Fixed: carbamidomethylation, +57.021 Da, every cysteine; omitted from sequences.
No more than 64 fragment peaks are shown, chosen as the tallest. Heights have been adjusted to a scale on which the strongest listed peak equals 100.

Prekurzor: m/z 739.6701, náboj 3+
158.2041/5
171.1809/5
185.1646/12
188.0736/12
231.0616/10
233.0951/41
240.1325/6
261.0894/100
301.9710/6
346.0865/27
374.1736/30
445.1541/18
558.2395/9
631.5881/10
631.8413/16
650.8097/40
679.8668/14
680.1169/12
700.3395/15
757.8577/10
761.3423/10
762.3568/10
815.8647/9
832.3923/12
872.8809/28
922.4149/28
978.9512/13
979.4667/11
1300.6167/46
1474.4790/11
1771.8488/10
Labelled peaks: 832.3923 is y7; 1300.6167 is y11; 650.8097 is y11²⁺; 700.3395 is y12²⁺ +V; 757.8577 is y13²⁺ +D; 872.8809 is y15²⁺ +DD; 922.4149 is y16²⁺ +V; 978.9512 is y17²⁺ +I; 261.0894 is b2 +ME; 374.1736 is b3 +I; 233.0951 is a2; 231.0616 is DD internal; 346.0865 is DDD internal; 445.1541 is VDDD internal
First choice: MEIVDDDVPSFHAHGYQEK
Probability: 0.90
Elemental formula: C97H141N25O33S
Calculated mass: 2215.9844 Da
Mass error: +1.8 ppm
Source protein: Beta-crystallin B2 (Crybb2, P62696)
Protein positions: 122-140
Species: Mus musculus
Measured neutral mass: 2215.988 Da
Residues the ladder does not order: M1-E2, P9-H12, A13-K19

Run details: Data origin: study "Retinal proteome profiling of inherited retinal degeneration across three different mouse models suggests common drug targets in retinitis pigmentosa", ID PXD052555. The sample comes from Mus musculus. Sample conditions: material: retina; genotype: Pde6b rd10 homozygous; health: retinitis pigmentosa model; time: postnatal day 38; setting: dark rearing to postnatal day 28, then cyclic light rearing for 9 days; sex: male. Proteins were subjected to digestion with trypsin. Instrument and fragmentation method: Q Exactive, HCD.